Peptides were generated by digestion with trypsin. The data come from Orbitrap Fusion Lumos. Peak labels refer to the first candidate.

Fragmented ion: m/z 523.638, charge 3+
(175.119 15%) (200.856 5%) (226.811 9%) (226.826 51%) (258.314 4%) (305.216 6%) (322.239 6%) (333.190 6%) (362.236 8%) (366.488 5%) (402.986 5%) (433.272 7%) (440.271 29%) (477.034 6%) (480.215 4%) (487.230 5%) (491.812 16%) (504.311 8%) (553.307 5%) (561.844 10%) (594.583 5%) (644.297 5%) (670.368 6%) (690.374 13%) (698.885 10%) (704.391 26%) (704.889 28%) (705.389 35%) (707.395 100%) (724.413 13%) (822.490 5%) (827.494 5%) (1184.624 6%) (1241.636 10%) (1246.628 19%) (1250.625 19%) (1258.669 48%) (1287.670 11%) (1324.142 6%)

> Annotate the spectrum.
175.119 y1 | 305.216 whole tag | 333.190 y3 | 362.236 b1 | 433.272 b2 | 440.271 y5^2 | 504.311 b3 | 561.844 b6^2 | 690.374 b5

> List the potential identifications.
(tmtpro)-GAAADK(tmtpro)NSAR - 0.99

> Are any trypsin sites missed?
Cleavage was missed after K6, for a total of 1.

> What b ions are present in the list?
b1, b2, b3, b5 and b6.